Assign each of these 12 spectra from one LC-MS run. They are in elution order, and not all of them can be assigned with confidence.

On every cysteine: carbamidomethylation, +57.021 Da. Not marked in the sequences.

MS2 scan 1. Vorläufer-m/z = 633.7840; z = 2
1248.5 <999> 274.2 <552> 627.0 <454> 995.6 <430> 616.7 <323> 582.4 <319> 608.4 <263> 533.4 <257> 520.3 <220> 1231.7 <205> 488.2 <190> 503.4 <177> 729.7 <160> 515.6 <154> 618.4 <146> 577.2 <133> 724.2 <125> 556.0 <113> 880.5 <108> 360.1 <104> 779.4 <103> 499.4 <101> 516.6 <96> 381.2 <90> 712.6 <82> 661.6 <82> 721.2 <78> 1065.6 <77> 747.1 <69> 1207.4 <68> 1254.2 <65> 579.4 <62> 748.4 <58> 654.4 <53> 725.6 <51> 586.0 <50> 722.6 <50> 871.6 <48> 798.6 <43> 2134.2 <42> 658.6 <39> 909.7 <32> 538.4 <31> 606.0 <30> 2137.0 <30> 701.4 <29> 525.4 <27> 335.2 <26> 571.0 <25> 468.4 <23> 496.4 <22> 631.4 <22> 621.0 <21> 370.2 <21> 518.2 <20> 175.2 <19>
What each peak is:
- 175.2: y1
- 360.1: y3
- 370.2: b4-NH3
- 488.2: b5
- 503.4: y4-NH3
- 520.3: y4
- 533.4: y9++
- 577.2: y10++
- 631.4: b6-NH3
- 779.4: y6
- 880.5: y7
- 1065.6: y9
Hits:
  NSGQTCVCANR (confidence 0.90)
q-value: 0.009 | Order taken from the database: G3-Q4, C6-V7, A9-N10

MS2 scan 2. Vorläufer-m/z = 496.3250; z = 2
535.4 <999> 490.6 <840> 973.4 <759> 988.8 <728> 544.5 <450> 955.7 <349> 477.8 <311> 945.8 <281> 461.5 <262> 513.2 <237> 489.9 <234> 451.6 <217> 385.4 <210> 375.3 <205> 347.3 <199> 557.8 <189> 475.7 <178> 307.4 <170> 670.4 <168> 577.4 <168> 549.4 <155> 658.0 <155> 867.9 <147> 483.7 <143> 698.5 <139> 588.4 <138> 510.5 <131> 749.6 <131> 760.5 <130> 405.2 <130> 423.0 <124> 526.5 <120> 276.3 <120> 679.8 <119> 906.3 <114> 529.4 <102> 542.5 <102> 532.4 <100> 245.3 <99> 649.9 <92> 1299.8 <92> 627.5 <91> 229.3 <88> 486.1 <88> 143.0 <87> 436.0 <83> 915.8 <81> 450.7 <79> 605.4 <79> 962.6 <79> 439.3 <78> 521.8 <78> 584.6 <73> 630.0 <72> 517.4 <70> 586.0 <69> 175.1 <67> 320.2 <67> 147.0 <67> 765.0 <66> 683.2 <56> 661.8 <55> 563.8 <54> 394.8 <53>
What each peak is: none
Hits: no peptide assigned

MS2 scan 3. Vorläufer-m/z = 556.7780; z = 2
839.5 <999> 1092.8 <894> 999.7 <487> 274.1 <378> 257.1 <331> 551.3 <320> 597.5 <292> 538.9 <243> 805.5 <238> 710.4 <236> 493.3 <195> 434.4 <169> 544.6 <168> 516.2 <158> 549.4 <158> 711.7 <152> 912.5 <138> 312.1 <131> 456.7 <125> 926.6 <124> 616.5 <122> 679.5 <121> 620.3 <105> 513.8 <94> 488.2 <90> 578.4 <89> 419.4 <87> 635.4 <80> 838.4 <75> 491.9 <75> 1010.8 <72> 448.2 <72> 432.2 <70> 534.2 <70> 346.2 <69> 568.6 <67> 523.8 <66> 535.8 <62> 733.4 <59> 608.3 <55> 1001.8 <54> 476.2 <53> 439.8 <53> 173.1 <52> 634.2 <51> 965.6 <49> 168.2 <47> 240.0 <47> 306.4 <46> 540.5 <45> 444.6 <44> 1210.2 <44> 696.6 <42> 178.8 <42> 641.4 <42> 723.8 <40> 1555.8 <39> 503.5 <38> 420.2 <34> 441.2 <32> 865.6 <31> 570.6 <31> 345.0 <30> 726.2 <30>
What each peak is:
- 274.1: b2
- 434.4: y4
- 516.2: b4
- 597.5: y5
- 679.5: b5
- 710.4: y6
- 839.5: y7
- 865.6: b7
- 999.7: y8
Hits:
  ICELYEGTK (confidence 0.90)
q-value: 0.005 | Order taken from the database: E6-G7, T8-K9

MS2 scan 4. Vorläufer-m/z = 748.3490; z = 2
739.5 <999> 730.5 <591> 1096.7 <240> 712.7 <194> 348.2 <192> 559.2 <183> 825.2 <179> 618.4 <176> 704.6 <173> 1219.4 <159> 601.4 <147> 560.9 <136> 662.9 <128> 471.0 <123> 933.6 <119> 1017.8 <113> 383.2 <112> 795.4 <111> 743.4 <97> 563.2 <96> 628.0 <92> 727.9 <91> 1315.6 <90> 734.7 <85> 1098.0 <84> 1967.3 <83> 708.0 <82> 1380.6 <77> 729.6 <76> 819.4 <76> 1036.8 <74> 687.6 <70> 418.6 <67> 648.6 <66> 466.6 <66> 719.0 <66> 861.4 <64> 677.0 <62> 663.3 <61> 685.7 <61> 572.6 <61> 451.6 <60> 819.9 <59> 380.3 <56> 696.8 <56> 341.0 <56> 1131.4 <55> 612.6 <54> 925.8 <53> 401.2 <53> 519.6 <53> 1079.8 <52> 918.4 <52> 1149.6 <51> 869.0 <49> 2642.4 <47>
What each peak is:
- 383.2: b4-NH3
- 401.2: y8-H2O++
- 563.2: b5
- 601.4: y6-NH3
- 618.4: y6
- 687.6: y7-H2O
- 739.5: p-H2O++
- 819.4: y8
- 861.4: b8-NH3
- 918.4: b9-NH3
- 933.6: y9
- 1096.7: y10
- 1149.6: b11
Hits:
  ANTIYNNSGTIGDR (confidence 0.98)
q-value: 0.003 | Order taken from the database: A1-I4, N7-S8, G9-I11, G12-R14

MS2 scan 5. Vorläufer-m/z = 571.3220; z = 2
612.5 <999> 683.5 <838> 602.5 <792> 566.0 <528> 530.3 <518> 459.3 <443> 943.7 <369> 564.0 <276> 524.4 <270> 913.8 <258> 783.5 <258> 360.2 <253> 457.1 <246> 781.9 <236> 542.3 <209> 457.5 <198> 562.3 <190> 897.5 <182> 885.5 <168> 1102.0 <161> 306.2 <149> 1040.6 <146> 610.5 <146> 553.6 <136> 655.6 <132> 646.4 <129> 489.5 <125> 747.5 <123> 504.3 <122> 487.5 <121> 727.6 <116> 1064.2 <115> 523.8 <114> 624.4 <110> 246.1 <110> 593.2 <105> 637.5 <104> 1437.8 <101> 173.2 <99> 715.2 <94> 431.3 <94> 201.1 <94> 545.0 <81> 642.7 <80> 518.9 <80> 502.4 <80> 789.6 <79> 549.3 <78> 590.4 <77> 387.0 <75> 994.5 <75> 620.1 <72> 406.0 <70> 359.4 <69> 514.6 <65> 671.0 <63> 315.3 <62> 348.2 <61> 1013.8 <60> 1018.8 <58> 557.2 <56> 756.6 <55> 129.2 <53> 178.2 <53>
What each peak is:
- 359.4: y3
- 360.2: b3
- 431.3: a4
- 457.5: y9++
- 459.3: b4
- 502.4: a5
- 530.3: b5
- 562.3: p-H2O++
- 612.5: y6
- 683.5: y7
- 783.5: b8
- 913.8: y9
Hits:
  VEMVAPGVIAR (confidence 0.50)

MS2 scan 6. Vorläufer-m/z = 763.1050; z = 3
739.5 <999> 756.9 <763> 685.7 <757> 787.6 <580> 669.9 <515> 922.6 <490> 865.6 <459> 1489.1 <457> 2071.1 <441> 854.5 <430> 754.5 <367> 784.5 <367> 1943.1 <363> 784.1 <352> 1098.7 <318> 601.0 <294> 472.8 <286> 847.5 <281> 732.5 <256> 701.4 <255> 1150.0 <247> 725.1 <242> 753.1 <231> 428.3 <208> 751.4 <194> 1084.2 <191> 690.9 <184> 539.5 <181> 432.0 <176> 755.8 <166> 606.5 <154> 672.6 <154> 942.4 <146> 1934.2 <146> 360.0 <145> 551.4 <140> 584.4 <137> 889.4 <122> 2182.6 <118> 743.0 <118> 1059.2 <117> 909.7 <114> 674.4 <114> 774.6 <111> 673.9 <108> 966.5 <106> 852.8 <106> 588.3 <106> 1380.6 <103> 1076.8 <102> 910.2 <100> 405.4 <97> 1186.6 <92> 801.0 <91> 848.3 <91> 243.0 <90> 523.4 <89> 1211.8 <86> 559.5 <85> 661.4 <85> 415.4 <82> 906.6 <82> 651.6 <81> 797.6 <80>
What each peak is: none
Hits: not identified

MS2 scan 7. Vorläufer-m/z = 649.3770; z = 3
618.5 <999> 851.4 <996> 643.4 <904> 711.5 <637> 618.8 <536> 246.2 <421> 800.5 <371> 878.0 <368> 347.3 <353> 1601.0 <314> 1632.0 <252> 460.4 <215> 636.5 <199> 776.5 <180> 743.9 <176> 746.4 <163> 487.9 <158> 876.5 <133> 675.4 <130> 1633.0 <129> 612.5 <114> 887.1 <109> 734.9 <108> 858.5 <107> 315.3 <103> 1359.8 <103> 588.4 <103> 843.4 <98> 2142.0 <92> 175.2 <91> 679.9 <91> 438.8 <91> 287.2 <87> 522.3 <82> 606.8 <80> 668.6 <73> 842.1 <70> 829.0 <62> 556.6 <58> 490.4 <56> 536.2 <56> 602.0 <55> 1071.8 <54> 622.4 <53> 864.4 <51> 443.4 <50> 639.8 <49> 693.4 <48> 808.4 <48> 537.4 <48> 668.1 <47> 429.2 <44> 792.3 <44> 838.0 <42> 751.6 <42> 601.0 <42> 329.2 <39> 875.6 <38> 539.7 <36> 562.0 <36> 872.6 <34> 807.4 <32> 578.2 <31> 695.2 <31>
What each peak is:
- 175.2: y1
- 246.2: y2
- 329.2: y3-H2O
- 347.3: y3
- 438.8: b7++
- 536.2: y10++
- 643.4: p-H2O+++
- 743.9: b13++
- 800.5: b14++
- 842.1: b15-H2O++
- 851.4: b15++
- 858.5: b7-H2O
- 876.5: b7
- 878.0: b16-H2O++ or b16-NH3++
Hits:
  TALFWKELGAVRINTAR (confidence 0.25)

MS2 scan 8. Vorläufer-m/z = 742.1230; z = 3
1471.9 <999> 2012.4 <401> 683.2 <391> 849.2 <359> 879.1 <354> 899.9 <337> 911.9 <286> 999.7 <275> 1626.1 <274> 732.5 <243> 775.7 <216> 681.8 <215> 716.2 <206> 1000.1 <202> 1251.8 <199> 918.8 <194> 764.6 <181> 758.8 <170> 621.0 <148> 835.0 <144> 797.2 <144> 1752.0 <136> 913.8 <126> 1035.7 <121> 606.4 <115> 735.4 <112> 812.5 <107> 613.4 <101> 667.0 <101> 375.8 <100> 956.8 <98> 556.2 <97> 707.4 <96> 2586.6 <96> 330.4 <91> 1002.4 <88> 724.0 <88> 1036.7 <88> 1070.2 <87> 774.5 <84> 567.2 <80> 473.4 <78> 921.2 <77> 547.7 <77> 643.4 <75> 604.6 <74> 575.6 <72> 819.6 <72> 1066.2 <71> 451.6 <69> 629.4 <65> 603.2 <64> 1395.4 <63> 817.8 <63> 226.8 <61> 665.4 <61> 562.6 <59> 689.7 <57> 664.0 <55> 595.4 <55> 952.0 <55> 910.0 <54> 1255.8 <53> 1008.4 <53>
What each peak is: none
Hits: unidentified

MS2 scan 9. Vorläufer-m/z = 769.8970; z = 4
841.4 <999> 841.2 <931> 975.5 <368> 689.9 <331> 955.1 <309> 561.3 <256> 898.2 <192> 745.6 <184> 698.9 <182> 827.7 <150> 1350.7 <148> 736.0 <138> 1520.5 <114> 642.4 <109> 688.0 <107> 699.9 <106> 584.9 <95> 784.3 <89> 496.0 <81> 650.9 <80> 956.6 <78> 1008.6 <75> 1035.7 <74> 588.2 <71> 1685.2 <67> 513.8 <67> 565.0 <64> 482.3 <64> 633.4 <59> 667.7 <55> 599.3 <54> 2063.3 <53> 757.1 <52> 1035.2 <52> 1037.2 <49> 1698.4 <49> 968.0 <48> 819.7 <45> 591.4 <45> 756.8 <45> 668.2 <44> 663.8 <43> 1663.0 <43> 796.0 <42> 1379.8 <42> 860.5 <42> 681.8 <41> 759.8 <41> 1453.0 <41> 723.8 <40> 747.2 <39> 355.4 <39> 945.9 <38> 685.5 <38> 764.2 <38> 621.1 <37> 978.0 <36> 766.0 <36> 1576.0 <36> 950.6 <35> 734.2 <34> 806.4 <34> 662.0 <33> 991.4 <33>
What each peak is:
- 482.3: b4-H2O
- 496.0: b8-H2O++
- 513.8: y10++
- 561.3: y16+++
- 584.9: b9++
- 621.1: y12++
- 642.4: b10++
- 689.9: b11-H2O++
- 698.9: b11++
- 736.0: y14++
- 784.3: y15-NH3++
- 841.4: y16++
- 955.1: y18++
- 975.5: b16++
- 991.4: b8-NH3
- 1035.2: y19++
Hits:
  ELKESEEYCDIPIVMLTAVADHVASTR (confidence 0.90)
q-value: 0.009 | Order taken from the database: E1-Y8, P12-I13, V14-M15, A18-R27

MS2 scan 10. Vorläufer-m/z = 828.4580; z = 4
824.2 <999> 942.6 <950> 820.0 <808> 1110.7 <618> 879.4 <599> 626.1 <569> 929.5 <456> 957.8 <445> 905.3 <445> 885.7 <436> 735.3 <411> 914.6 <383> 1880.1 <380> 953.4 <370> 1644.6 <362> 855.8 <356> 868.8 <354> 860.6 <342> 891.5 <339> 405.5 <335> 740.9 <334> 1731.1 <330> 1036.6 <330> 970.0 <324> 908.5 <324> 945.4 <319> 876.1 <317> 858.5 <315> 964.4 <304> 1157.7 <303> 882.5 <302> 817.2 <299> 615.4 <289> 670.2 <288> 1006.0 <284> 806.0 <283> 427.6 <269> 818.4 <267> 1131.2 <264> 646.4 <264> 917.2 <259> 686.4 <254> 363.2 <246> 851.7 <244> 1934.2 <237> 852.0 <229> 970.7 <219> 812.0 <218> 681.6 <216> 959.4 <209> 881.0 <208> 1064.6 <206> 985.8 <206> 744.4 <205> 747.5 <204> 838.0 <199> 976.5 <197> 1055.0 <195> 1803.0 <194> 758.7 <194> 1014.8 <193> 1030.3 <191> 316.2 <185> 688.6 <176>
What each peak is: none
Hits: no confident match

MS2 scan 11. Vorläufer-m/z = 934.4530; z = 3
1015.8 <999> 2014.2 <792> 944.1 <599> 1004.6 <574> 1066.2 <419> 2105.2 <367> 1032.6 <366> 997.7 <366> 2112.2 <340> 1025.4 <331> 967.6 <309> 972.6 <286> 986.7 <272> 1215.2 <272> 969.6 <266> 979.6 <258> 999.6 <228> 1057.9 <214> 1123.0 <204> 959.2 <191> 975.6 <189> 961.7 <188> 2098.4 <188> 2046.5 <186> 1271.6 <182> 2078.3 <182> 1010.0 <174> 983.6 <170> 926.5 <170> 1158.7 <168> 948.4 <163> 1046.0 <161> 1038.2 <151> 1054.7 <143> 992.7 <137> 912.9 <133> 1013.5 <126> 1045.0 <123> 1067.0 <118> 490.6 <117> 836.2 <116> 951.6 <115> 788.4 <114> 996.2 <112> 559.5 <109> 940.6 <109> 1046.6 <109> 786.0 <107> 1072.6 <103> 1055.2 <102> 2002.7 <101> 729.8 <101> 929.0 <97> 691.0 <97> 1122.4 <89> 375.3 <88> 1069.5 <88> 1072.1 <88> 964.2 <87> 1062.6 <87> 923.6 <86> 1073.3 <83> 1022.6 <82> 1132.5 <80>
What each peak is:
- 375.3: y3
- 559.5: y5
- 729.8: b13++
- 786.0: b14++
- 788.4: b7
- 951.6: b17++
- 997.7: y9-H2O
- 1004.6: b9
- 1015.8: y9
- 1122.4: b20++
- 1132.5: b10
- 2014.2: y18
- 2112.2: b19-H2O
Hits:
  VGFNEIQDTQPIDISEDDLLALIDK (confidence 0.75)

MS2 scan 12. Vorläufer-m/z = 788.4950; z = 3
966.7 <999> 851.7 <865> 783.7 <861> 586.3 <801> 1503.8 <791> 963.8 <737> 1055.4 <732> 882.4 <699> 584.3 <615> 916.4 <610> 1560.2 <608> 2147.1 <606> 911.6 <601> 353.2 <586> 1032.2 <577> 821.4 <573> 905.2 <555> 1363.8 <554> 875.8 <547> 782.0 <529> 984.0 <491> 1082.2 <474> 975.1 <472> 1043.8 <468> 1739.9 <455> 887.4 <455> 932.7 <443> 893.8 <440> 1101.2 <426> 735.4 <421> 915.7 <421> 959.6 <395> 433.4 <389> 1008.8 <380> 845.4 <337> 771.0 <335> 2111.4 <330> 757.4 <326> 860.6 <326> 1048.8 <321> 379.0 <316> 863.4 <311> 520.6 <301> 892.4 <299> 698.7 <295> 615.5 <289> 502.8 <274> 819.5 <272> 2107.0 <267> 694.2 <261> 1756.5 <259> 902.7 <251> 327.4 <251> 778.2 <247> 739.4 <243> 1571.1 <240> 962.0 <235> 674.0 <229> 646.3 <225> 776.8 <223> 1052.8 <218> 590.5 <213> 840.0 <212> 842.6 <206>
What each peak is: none
Hits: not identified

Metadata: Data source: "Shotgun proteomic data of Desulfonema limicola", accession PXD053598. Sample organism: Desulfonema limicola str. Jadebusen. Cell pellets lysed in urea/thiourea buffer, reduced, alkylated, trypsin in-solution digest; 1 µg peptides on nanoRSLC trap plus 25 cm C18 column, 240-min gradient, captive spray ESI positive, amaZon speed ETD ion trap, top-20 MS/MS. The sample was digested using trypsin. Mass spectrometer used: Bruker Daltonics amaZon series. Fragment m/z values are accurate only to about 0.5.